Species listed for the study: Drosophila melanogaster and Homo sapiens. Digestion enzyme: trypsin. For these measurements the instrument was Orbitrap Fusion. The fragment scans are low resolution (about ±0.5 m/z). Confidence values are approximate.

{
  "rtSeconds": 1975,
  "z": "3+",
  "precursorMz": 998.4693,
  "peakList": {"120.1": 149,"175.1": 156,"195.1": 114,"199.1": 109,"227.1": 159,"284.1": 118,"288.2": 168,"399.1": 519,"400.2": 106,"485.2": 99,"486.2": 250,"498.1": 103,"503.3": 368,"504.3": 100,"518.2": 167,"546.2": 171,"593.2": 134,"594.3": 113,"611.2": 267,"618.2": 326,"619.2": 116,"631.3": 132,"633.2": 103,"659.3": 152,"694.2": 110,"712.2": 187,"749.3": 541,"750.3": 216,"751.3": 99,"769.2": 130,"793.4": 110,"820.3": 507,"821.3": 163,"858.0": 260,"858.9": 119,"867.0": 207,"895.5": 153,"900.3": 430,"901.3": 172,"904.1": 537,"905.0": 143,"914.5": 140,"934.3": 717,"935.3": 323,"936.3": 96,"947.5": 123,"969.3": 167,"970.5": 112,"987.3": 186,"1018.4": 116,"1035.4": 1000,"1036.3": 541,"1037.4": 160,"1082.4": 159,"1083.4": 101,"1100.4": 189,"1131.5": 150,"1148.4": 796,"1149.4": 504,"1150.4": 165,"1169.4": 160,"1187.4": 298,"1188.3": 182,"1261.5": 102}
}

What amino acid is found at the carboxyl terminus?
Arginine, i.e. R.

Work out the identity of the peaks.
y1 +R 175.1 | y2 +L 288.2 | y4 +NT 503.3 | y5 +D 618.2 | y6 +M 749.3 | y7 +A 820.3 | y8 +N 934.3 | y9 +T 1035.4 | y9²⁺ 518.2 | y10 +L 1148.4 | y11 +I 1261.5 | y11²⁺ 631.3 | y16²⁺ 904.1 | y17²⁺ +S 947.5 | b4²⁺ 199.1 | b5 +T 498.1 | b6 +I 611.2 | b7 +T 712.2 | b8 +G 769.2 | b9 +M 900.3 | b10 +S 987.3 | b11 +L 1100.4 | b12 +S 1187.4 | b16²⁺ 793.4 | b17²⁺ +F 867.0 | y4-H2O 485.2 | y4-NH3 486.2 | y9-NH3 1018.4 | y10-NH3 1131.5 | b6-H2O 593.2 | b7-H2O 694.2 | b10-H2O 969.3 | b11-H2O 1082.4 | b12-H2O 1169.4 | b17-H2O²⁺ 858.0 | b18-H2O²⁺ 914.5 | y3²⁺ or b2 195.1 | y4+i 504.3 | y5+i 619.2 | y6+i 750.3 | y7+i 821.3 | b9+i 901.3 | y8+i 935.3 | b10-H2O+i 970.5 | y9+i 1036.3 | b11-H2O+i 1083.4 | y10+i 1149.4 | b12+i 1188.3

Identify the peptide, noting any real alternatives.
GHSDTITGMSLSPEGDFILTNAMDNTLR, probability 99%

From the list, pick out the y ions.
y1, y2, y4, y5, y6, y7, y8, y9, y10, y11, y16 and y17.